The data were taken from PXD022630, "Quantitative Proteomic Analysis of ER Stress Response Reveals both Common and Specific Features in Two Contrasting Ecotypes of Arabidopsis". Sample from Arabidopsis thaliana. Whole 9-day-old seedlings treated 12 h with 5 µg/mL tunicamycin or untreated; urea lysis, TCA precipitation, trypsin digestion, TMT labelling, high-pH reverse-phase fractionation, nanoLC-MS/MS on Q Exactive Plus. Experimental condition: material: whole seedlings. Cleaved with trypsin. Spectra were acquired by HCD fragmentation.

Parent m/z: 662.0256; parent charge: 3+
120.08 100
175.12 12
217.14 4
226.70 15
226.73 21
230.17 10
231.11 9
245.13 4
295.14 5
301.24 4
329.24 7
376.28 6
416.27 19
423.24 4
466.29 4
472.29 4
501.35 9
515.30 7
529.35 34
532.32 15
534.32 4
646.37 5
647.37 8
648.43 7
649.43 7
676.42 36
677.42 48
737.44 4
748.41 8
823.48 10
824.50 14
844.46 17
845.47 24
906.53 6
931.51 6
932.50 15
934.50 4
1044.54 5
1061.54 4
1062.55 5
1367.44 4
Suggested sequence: (tmt)-VSLFFTESPTNPFLR
Est. probability: 99%
Formula: C91[13C]4H143N20[15N]O25
Theoretical neutral mass: 1983.0669 Da
Intensity explained: 58%
Bonds covered: 10 of 14
Measured neutral mass: 1983.055 Da
Residues whose order the peaks leave open: T6-E7, P9-T10, P12-L14
Ions assigned:
m/z 175.12: y1
m/z 532.32: y4
m/z 646.37: y5
m/z 844.46: y7
m/z 931.51: y8
m/z 329.24: b1
m/z 416.27: b2
m/z 529.35: b3
m/z 676.42: b4
m/z 823.48: b5
m/z 515.30: y4-NH3
m/z 906.53: b6-H2O
m/z 301.24: a1
m/z 501.35: a3
m/z 648.43: a4
m/z 217.14: PF-CO internal
m/z 245.13: PF internal
m/z 120.08: imm. F
m/z 230.17: cleaved tag